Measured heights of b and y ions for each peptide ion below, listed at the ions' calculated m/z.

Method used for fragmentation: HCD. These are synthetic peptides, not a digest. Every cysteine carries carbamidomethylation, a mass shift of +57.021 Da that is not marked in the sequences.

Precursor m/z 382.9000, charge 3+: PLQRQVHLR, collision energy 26
175.119 -> 90 = y(1)
211.144 -> 70 = b(2)
213.135 -> 30 = y(3)²⁺
248.156 -> 40 = b(4)²⁺
288.203 -> 40 = y(2)
312.185 -> 30 = b(5)²⁺
361.719 -> 10 = b(6)²⁺
404.749 -> 50 = y(6)²⁺
425.262 -> 90 = y(3)
430.248 -> 20 = b(7)²⁺
468.778 -> 609 = y(7)²⁺
495.304 -> 20 = b(4)
524.330 -> 20 = y(4)
525.320 -> 999 = y(8)²⁺
623.362 -> 20 = b(5)
652.389 -> 20 = y(5)
722.431 -> 20 = b(6)

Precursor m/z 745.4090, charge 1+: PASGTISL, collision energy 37
132.102 -> 35 = y(1)
169.097 -> 999 = b(2)
219.134 -> 175 = y(2)
256.129 -> 631 = b(3)
313.151 -> 333 = b(4)
332.218 -> 18 = y(3)
414.198 -> 526 = b(5)
527.282 -> 53 = b(6)
614.314 -> 18 = b(7)

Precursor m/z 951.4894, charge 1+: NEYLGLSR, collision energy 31
175.119 -> 729 = y(1)
244.093 -> 519 = b(2)
262.151 -> 150 = y(2)
407.156 -> 999 = b(3)
577.262 -> 390 = b(5)
690.346 -> 170 = b(6)
708.404 -> 889 = y(6)

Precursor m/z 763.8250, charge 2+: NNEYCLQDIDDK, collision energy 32
147.113 -> 140 = y(1)
229.093 -> 999 = b(2)
262.140 -> 460 = y(2)
358.136 -> 759 = b(3)
377.167 -> 559 = y(3)
490.251 -> 380 = y(4)
503.729 -> 30 = y(8)²⁺
521.199 -> 100 = b(4)
605.278 -> 569 = y(5)
681.230 -> 30 = b(5)
733.336 -> 400 = y(6)
794.314 -> 20 = b(6)
846.420 -> 599 = y(7)
922.372 -> 20 = b(7)
1006.451 -> 789 = y(8)
1037.399 -> 10 = b(8)
1169.514 -> 729 = y(9)
1298.557 -> 270 = y(10)

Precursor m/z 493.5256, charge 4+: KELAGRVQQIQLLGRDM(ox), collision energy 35
166.053 -> 80 = y(1)
258.145 -> 40 = b(2)
281.080 -> 30 = y(2)
294.843 -> 10 = b(8)³⁺
304.147 -> 110 = y(5)²⁺
328.198 -> 30 = b(6)²⁺
337.530 -> 30 = b(9)³⁺
360.689 -> 10 = y(6)²⁺
371.229 -> 50 = b(3)
377.732 -> 30 = b(7)²⁺
437.181 -> 10 = y(3)
441.761 -> 270 = b(8)²⁺
442.266 -> 140 = b(4)
494.203 -> 999 = y(4)
505.791 -> 909 = b(9)²⁺
512.307 -> 10 = b(14)³⁺
562.333 -> 380 = b(10)²⁺
607.287 -> 400 = y(5)
626.362 -> 280 = b(11)²⁺
655.389 -> 10 = b(6)
682.904 -> 50 = b(12)²⁺
720.371 -> 210 = y(6)
848.429 -> 30 = y(7)
857.475 -> 10 = y(15)²⁺
882.516 -> 50 = b(8)
1010.574 -> 30 = b(9)
1123.658 -> 20 = b(10)

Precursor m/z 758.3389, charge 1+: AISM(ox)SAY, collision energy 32
182.081 -> 579 = y(1)
185.128 -> 610 = b(2)
253.118 -> 126 = y(2)
272.160 -> 999 = b(3)
340.150 -> 315 = y(3)
419.196 -> 442 = b(4)
487.186 -> 210 = y(4)
506.228 -> 389 = b(5)
574.218 -> 252 = y(5)
577.265 -> 200 = b(6)